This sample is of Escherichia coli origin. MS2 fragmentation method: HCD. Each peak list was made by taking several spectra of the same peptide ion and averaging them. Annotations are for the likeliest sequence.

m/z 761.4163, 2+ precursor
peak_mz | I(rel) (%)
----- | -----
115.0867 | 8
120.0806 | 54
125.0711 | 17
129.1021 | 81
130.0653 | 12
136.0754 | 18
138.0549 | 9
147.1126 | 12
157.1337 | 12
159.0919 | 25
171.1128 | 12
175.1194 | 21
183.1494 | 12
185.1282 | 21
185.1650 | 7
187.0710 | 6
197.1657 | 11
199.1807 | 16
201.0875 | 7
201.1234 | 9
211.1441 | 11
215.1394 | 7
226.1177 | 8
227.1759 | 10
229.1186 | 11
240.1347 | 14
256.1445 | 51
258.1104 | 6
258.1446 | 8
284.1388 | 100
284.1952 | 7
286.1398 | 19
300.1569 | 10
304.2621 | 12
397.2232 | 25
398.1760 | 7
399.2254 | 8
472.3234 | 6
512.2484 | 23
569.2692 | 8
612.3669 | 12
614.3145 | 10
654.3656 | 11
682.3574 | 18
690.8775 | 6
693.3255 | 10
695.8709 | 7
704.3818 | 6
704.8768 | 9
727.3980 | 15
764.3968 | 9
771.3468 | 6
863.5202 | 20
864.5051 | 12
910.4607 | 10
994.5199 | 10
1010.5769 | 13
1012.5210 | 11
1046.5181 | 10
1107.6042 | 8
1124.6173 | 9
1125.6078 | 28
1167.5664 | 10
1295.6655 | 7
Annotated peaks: 120.0806 is F immonium, 159.0919 is W immonium, 175.1194 is y1, 183.1494 is a2, 211.1441 is b2, 397.2232 is b3, 472.3234 is y4, 512.2484 is b4, 704.8768 is y11++, 863.5202 is y7, 1010.5769 is y8, 1125.6078 is y9
Putative peptide: LPWN[Deamidated]FPFFLIAR
P(correct): 99%
Modified residues: deamidation on N4
Molecular formula: C79H108N16O15
Protein: Lactaldehyde dehydrogenase (aldA, P25553)
Protein positions: 150-161